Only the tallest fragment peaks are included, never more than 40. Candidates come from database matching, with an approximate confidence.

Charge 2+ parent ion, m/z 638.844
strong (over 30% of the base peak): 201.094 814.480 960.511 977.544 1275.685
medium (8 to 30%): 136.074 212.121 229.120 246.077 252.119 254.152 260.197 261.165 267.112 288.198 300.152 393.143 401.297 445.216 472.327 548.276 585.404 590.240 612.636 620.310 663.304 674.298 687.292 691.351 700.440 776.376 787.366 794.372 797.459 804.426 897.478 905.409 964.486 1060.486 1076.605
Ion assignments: 977.544 (y8), 814.480 (y7), 960.511 (y8-NH3), 585.404 (y5), 700.440 (y6), 1076.605 (y9), 136.074 (Y immonium), 472.327 (y4), 393.143 (internal-YND), 288.198 (y2), 300.152 (b3), 229.120 (internal-DI), 787.366 (b7-H2O), 797.459 (y7-NH3), 445.216 (b4-H2O)
Possible sequences:
- EAVYNDIALLR, probability 0.99
PTMs: none
Molecular formula: C57H93N15O18
Explained intensity: 51%
Bond coverage: 7 of 10
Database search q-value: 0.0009
Order not shown by the fragments: E1-A2, A8-L9, L10-R11

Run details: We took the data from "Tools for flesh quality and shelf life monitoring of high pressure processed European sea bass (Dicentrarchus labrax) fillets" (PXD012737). Derived from Dicentrarchus labrax. Conditions of this sample: run type: pooled QC. For digestion, trypsin was used. What were the spectra measured on? TripleTOF 5600.